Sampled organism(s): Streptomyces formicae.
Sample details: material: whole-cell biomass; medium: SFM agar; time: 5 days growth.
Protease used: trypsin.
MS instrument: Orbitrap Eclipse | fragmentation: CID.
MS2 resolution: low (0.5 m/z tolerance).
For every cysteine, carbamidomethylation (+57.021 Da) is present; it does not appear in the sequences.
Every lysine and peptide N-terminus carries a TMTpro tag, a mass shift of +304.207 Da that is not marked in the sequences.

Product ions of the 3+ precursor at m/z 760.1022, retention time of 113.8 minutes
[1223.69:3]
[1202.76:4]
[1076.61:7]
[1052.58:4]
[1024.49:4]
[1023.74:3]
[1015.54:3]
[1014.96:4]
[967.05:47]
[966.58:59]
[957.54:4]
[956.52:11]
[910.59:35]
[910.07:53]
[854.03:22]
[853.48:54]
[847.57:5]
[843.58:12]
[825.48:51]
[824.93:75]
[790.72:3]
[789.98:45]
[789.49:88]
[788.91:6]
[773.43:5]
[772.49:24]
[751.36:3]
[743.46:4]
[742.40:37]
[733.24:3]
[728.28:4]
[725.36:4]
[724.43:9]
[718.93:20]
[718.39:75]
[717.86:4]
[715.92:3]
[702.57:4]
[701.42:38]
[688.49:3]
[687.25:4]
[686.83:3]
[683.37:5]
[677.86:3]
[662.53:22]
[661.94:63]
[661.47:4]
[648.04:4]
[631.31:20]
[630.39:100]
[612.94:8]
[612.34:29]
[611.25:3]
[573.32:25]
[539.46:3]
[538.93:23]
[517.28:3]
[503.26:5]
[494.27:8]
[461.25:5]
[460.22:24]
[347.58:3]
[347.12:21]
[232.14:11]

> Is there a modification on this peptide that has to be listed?
None.

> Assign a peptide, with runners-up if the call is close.
1. IVGLCTGAFVLAAAGLLDGR | firm, 99%

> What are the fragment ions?
232.14 -> y2 | 347.12 -> y3 | 460.22 -> y4 | 573.32 -> y5 | 630.39 -> y6 | 701.42 -> y7 | 772.49 -> y8 | 843.58 -> y9 | 956.52 -> y10 | 1202.76 -> y12 | 517.28 -> b2 | 847.57 -> b5 | 1076.61 -> b8 | 538.93 -> b8(2+) | 1223.69 -> b9 | 661.94 -> b10(2+) | 718.39 -> b11(2+) | 789.49 -> b13(2+) | 824.93 -> b14(2+) | 910.07 -> b16(2+) | 966.58 -> b17(2+) | 1052.58 -> b19(2+) | 683.37 -> y7-H2O | 612.34 -> y6-H2O or b9(2+) | 461.25 -> y4 13C | 631.31 -> y6 13C | 702.57 -> y7 13C | 773.43 -> y8 13C

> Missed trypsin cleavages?
No, none.